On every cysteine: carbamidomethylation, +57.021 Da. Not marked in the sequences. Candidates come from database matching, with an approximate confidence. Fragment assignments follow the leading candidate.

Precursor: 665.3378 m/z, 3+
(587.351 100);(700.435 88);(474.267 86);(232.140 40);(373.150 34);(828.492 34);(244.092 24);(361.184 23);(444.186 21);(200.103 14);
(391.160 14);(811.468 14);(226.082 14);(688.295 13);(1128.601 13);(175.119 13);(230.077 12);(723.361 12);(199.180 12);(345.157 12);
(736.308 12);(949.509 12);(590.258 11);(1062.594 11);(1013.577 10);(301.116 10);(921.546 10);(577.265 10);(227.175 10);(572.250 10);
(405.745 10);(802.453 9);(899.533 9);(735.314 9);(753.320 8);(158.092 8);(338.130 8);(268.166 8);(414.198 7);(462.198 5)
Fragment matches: 175.119 -> y1 +R; 232.140 -> y2 +G; 361.184 -> y3 +E; 474.267 -> y4 +I; 587.351 -> y5 +I; 700.435 -> y6 +L; 828.492 -> y7 +Q; 899.533 -> y8 +A; 1013.577 -> y9 +N; 1128.601 -> y10 +D; 244.092 -> b2 +EN; 391.160 -> b3 +F; 462.198 -> b4 +A; 590.258 -> b5 +Q; 753.320 -> b6 +Y; 158.092 -> y1-NH3; 811.468 -> y7-NH3; 405.745 -> y7-H2O 2+; 226.082 -> b2-H2O; 373.150 -> b3-H2O; 444.186 -> b4-H2O; 572.250 -> b5-H2O; 735.314 -> b6-H2O; 199.180 -> internal-LI-CO; 200.103 -> internal-AQ; 227.175 -> internal-LI; 230.077 -> internal-DN; 301.116 -> internal-DNA; 414.198 -> internal-LDNA
Candidates: {"ENFAQYLDNAQLIIEGR": "99%"}
PTMs: none | Chemical formula: C88H136N24O29 | Error: +0.5 ppm | Bonds covered: 15 of 16 | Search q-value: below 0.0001 | Order not fixed by the main ion series: E1-N2

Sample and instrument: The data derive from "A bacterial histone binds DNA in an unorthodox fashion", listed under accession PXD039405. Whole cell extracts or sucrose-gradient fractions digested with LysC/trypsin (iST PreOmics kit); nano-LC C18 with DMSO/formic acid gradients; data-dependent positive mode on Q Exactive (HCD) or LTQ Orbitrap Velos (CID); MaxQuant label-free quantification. Sample conditions: organism: Bdellovibrio bacteriovorus; material: cells; extract: whole cell extract; method: Q Exactive, HCD, 120 min gradient. Digestion was done with trypsin. MS2 fragmentation method: HCD.